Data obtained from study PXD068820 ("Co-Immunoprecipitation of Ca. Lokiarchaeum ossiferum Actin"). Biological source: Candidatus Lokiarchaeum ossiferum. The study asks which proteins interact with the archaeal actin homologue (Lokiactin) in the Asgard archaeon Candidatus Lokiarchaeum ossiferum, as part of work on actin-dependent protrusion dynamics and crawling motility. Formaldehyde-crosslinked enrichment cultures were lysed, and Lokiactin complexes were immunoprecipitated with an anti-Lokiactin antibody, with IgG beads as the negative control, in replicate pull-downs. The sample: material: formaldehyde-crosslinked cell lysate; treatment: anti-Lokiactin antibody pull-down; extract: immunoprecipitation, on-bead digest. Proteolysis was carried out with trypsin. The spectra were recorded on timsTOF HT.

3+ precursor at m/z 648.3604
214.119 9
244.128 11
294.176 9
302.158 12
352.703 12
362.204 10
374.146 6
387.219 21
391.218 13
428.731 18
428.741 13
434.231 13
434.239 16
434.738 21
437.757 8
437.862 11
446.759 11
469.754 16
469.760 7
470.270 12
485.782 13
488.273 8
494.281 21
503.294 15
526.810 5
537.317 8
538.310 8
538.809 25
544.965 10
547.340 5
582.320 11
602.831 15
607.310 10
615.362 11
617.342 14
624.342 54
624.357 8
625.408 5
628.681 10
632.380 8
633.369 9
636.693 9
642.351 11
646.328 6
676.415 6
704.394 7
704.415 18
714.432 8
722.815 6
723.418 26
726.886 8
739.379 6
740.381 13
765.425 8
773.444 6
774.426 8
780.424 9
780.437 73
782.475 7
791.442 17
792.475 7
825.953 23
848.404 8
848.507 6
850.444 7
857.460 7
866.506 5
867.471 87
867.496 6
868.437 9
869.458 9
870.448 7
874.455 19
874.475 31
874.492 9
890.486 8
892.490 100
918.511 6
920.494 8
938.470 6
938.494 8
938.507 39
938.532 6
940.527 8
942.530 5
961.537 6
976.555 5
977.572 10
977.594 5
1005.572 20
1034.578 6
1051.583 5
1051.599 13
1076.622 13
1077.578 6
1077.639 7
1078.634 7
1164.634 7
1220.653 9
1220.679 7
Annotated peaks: 294.176 [y2 +FK], 537.317 [y4 +SR], 624.342 [y5 +S], 723.418 [y6 +V], 362.204 [y6++], 780.437 [y7 +G], 867.471 [y8 +S], 434.239 [y8++], 938.507 [y9 +A], 469.754 [y9++], 1051.583 [y10 +L], 633.369 [b5], 704.394 [b6 +A], 791.442 [b7 +S], 892.490 [b8 +T], 1005.572 [b9 +L], 1220.653 [b12 +ASG], 607.310 [y5-NH3], 850.444 [y8-NH3], 920.494 [y9-H2O], 1034.578 [y10-NH3], 615.362 [b5-H2O], 874.475 [b8-H2O], 977.572 [a9], 642.351 [parent-H2O+++], 244.128 [internal-SGV]
Candidate peptides:
1. [+43.0058]-LLIYSASTLASGVSSRFK 0.85
2. anything else 0.15
Chemical formula: C87H143N23O27 | Calculated mass: 1942.0524 Da | Precursor mass error: +3.6 ppm | Intensity explained: 45% | Precursor neutral mass: 1942.059 Da